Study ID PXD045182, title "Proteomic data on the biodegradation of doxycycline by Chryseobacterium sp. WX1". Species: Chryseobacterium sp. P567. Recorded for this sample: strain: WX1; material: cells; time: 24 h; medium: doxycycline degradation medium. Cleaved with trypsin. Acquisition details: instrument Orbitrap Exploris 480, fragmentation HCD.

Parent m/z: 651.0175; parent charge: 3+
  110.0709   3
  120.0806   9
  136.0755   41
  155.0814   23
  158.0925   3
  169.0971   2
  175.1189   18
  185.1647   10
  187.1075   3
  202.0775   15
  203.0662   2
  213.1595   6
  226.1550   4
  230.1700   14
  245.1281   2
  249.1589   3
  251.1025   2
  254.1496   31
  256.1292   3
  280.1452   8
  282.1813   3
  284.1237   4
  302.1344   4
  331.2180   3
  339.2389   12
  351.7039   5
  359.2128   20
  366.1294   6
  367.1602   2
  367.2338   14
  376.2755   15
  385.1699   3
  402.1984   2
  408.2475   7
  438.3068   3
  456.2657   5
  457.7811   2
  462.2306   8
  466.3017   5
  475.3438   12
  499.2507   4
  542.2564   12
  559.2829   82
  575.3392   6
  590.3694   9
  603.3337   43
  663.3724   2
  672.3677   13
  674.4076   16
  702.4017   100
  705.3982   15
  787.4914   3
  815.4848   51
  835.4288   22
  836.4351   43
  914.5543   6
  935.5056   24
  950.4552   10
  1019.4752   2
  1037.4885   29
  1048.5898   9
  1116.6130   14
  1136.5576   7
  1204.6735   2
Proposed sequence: (tmt)-EPFVIVSDYIPGTER
Probability: 99%
Formula: C87[13C]4H140N19[15N]O27; Calculated mass: 1950.0301 Da; Share of listed intensity explained: 71%; Cleavages seen: 12 of 14; Precursor neutral mass: 1950.031 Da; Order not fixed by the main ion series: G12-E14
Identified fragments: b4 (702.4017), y5 (559.2829), b5 (815.4848), b3 (603.3337), Imm-Y (136.0755), y9 (1037.4885), PG internal (155.0814), y7 (835.4288), b1 (359.2128), y1 (175.1189), a4 (674.4076), b8 (1116.6130), cleaved tag (230.1700), y6 (672.3677), y5-NH3 (542.2564), y8 (950.4552), VI-CO internal (185.1647), Imm-F (120.0806), y5²⁺ (280.1452), y4 (462.2306), y10 (1136.5576), VI internal (213.1595), b6 (914.5543), a3 (575.3392), SDY internal (366.1294), b2 (456.2657), VSD-H2O internal (284.1237), VSD internal (302.1344), a5 (787.4914), PGTE internal (385.1699), a1 (331.2180), PGT internal (256.1292), VS internal (187.1075), y1-NH3 (158.0925), PF internal (245.1281), SD internal (203.0662), VS-H2O internal (169.0971), y9-H2O (1019.4752)